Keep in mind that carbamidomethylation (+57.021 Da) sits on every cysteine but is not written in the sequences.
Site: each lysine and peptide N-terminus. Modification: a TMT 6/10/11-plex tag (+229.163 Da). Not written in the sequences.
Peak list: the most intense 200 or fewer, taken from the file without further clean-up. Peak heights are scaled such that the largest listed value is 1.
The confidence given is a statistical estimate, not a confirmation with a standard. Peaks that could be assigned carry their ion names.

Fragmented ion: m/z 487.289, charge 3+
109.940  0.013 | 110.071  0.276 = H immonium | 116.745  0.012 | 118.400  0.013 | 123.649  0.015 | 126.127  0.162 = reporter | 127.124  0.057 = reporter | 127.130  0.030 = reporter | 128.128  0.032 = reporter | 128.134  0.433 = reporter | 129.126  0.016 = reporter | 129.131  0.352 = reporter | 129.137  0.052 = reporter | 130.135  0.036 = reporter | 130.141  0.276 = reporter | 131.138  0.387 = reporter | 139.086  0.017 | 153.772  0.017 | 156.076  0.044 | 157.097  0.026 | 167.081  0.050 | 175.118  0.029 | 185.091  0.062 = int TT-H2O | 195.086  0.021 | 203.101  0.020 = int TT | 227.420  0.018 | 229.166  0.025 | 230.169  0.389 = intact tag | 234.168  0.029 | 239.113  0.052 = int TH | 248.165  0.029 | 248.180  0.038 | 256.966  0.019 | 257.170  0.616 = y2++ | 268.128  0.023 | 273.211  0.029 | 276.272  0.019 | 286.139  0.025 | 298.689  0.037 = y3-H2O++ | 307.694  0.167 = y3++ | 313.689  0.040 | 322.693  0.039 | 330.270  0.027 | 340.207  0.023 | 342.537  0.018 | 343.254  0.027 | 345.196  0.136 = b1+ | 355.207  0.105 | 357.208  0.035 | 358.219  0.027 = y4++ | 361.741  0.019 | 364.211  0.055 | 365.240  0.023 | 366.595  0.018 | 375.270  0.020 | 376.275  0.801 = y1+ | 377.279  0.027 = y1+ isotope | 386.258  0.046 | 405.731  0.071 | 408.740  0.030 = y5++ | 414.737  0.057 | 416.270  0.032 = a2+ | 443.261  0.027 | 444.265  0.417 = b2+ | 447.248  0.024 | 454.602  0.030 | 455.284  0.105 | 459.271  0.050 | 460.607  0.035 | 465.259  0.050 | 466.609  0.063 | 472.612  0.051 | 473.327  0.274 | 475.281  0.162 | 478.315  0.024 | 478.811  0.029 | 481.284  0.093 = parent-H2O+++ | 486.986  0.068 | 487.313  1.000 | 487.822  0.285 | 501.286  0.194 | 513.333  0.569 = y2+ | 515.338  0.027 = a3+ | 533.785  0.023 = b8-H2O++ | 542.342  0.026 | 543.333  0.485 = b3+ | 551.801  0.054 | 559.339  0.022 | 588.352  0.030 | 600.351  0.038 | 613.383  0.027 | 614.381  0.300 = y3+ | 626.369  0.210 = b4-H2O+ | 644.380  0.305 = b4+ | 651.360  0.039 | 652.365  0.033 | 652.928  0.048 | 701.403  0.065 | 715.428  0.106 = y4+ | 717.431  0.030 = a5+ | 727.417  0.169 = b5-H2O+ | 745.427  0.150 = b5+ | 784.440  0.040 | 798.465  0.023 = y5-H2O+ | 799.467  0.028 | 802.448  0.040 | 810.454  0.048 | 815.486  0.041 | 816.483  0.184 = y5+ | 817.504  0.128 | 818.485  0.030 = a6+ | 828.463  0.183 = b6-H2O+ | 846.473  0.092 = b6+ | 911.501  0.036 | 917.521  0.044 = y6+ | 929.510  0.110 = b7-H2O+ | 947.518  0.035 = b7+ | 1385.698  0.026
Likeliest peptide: DVVTTTTHK
Est. probability: 99%
Modified residues: only the fixed ones
Elemental formula: C58[13C]8H112N14[15N]2O20
Calculated mass: 1458.8448 Da
Protein match: Serine hydroxymethyltransferase (SHMT2, A0ABI7YGU1)
Protein positions: 600-608
Taxon: Felis catus

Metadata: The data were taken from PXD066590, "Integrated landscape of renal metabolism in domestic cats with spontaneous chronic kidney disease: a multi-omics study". Derived from Felis catus. The sample: material: kidney cortex. The digest was prepared with trypsin. Instrument used: Orbitrap Fusion Lumos.